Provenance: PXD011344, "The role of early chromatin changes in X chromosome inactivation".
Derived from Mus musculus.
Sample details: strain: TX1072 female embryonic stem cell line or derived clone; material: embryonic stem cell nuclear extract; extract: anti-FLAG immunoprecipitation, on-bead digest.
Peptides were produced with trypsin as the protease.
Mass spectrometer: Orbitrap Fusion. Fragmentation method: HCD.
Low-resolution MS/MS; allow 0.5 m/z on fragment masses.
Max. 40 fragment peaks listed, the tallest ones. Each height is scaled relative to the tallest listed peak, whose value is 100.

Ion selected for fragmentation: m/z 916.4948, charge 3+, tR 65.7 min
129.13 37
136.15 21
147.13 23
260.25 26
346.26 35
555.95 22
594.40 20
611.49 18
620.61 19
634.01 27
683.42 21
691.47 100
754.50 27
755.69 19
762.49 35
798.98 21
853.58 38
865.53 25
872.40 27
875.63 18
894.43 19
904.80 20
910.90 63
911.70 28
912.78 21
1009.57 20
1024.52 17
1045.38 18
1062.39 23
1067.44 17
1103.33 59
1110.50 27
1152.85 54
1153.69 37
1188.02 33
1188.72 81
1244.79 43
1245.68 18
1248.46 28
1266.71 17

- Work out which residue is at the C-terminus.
  It is lysine (K).

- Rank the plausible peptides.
  RGDQIIAVNGQSLEGVTHEEAVAILK
Reliability: firm

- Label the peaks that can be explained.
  [(147.13, "y1"), (260.25, "y2"), (872.40, "y8"), (1009.57, "y9"), (555.95, "y10++"), (1266.71, "y12"), (634.01, "y12++"), (594.40, "y17+++"), (683.42, "b6"), (754.50, "b7"), (853.58, "b8"), (1024.52, "b10"), (620.61, "b12++"), (1067.44, "b20++"), (1103.33, "b21++"), (1152.85, "b22++"), (1188.02, "b23++"), (1244.79, "b24++"), (129.13, "a1 or y1-H2O"), (910.90, "prec-H2O+++")]

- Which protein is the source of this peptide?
  Multiple PDZ domain protein (Mpdz, Q8VBX6), residues 2018 to 2043.

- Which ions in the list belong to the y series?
  y1, y2, y8, y9, y10, y12 and y17.